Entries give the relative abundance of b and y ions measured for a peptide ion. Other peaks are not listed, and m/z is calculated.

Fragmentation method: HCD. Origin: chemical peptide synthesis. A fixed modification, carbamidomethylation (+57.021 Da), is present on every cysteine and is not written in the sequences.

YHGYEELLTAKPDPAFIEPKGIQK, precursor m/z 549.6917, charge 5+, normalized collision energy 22
> 147.113 2 [y1]
> 301.130 2 [b2]
> 325.632 2 [b5++]
> 335.716 3 [y6++]
> 353.878 1 [y9+++]
> 358.151 1 [b3]
> 390.153 6 [b6++]
> 409.908 3 [y11+++]
> 446.695 14 [b7++]
> 456.779 3 [y8++]
> 480.601 1 [y13+++]
> 503.237 5 [b8++]
> 521.214 2 [b4]
> 523.300 4 [y14+++]
> 530.313 12 [y9++]
> 546.979 10 [y15+++]
> 553.761 2 [b9++]
> 565.832 2 [y10++]
> 580.661 100 [y16+++]
> 614.358 8 [y11++]
> 618.356 89 [y17+++]
> 650.257 7 [b5]
> 656.051 15 [y18+++]
> 670.425 2 [y6]
> 699.065 3 [y19+++]
> 720.398 12 [y13++]
> 759.367 5 [b13++]
> 779.299 30 [b6]
> 784.446 1 [y14++]
> 799.467 1 [y7]
> 892.384 19 [b7]
> 1005.468 1 [b8]
> 1059.620 1 [y9]

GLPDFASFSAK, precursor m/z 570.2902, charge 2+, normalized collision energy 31
> 147.113 4 [y1]
> 171.113 5 [b2]
> 218.150 3 [y2]
> 305.182 6 [y3]
> 379.198 1 [y7++]
> 452.250 6 [y4]
> 485.237 100 [y9++]
> 530.261 1 [b5]
> 539.282 16 [y5]
> 541.779 1 [y10++]
> 610.320 20 [y6]
> 757.388 44 [y7]
> 872.415 45 [y8]
> 969.468 32 [y9]

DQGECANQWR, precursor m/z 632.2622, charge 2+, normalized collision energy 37
> 175.119 39 [y1]
> 244.093 53 [b2]
> 301.114 25 [b3]
> 361.198 32 [y2]
> 417.687 2 [y6++]
> 430.157 3 [b4]
> 482.209 1 [y7++]
> 489.257 20 [y3]
> 603.300 39 [y4]
> 661.225 1 [b6]
> 674.337 50 [y5]
> 834.368 79 [y6]
> 963.410 19 [y7]
> 1020.432 100 [y8]

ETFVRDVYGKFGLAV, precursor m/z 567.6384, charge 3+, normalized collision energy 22
> 118.086 63 [y1]
> 189.123 36 [y2]
> 231.098 14 [b2]
> 424.219 7 [b7++]
> 427.742 41 [y8++]
> 506.297 3 [y5]
> 612.840 41 [y11++]
> 634.392 5 [y6]
> 662.375 23 [y12++]
> 691.414 77 [y7]
> 735.909 100 [y13++]
> 756.896 6 [b13++]
> 786.433 12 [y14++]
> 792.414 19 [b14++]
> 847.431 12 [b7]
> 854.477 91 [y8]
> 1010.494 7 [b8]

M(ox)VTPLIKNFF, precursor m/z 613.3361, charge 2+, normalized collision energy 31
> 166.086 10 [y1]
> 247.111 100 [b2]
> 313.155 7 [y2]
> 348.159 67 [b3]
> 400.241 1 [b7++]
> 427.198 2 [y3]
> 439.760 12 [y7++]
> 445.212 1 [b4]
> 457.262 3 [b8++]
> 490.284 8 [y8++]
> 530.797 2 [b9++]
> 555.293 35 [y4]
> 558.296 5 [b5]
> 668.377 15 [y5]
> 671.380 7 [b6]
> 781.461 6 [y6]
> 799.475 1 [b7]
> 878.513 69 [y7]
> 913.518 6 [b8]
> 979.561 25 [y8]
> 1060.586 3 [b9]
> 1078.630 2 [y9]

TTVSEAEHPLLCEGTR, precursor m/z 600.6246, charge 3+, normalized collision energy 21
> 203.103 30 [b2]
> 302.171 3 [b3]
> 311.634 1 [y5++]
> 333.188 1 [y3]
> 368.176 1 [y6++]
> 389.203 2 [b4]
> 428.196 1 [b8++]
> 462.231 1 [y4]
> 473.245 3 [y8++]
> 518.246 1 [b5]
> 533.264 10 [b10++]
> 541.774 2 [y9++]
> 589.283 1 [b6]
> 589.806 1 [b11++]
> 606.296 3 [y10++]
> 622.261 1 [y5]
> 641.814 10 [y11++]
> 669.822 1 [b12++]
> 706.335 11 [y12++]
> 718.325 1 [b7]
> 735.345 1 [y6]
> 749.851 73 [y13++]
> 799.386 100 [y14++]
> 848.429 1 [y7]
> 849.909 5 [y15++]
> 855.384 1 [b8]
> 945.482 2 [y8]
> 1065.521 1 [b10]
> 1082.541 1 [y9]
> 1178.605 1 [b11]